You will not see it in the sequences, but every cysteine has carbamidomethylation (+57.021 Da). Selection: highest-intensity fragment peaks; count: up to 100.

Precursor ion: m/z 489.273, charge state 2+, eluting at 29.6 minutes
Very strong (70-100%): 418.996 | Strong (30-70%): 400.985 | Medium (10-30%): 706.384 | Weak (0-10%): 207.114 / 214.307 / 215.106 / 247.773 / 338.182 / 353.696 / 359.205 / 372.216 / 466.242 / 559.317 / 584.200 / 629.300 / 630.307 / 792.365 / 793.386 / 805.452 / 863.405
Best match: ATVFK(lac)SPR (0.90)
Elemental formula: C44H72N12O13
Theoretical neutral mass: 976.5342 Da
Share of listed intensity explained: 17%
Source protein: UBX domain-containing protein 2B (UBXN2B, Q14CS0)
Protein positions: 51-58
Observed mass: 976.531 Da
Identified fragments:
b6++: 353.696
y3+: 359.205
y4+: 559.317
b6+: 706.384
y6+: 805.452

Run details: Sample species: Homo sapiens. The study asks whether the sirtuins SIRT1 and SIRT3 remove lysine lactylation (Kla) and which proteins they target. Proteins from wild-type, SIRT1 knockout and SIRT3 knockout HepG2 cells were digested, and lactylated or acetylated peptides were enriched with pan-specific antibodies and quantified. HepG2 cell lysates were digested in solution with trypsin. Peptides were enriched with pan anti-Kla or pan anti-Kac antibody beads in NETN buffer, eluted with 0.1% TFA, and analysed label-free on a Q Exactive HF. Sample details: strain: HepG2; material: cells; health: hepatoblastoma; genotype: wild type; extract: lysine lactylation peptide enrichment (pan anti-Kla). The protease here was trypsin. Recorded with HCD fragmentation (instrument: Q Exactive HF).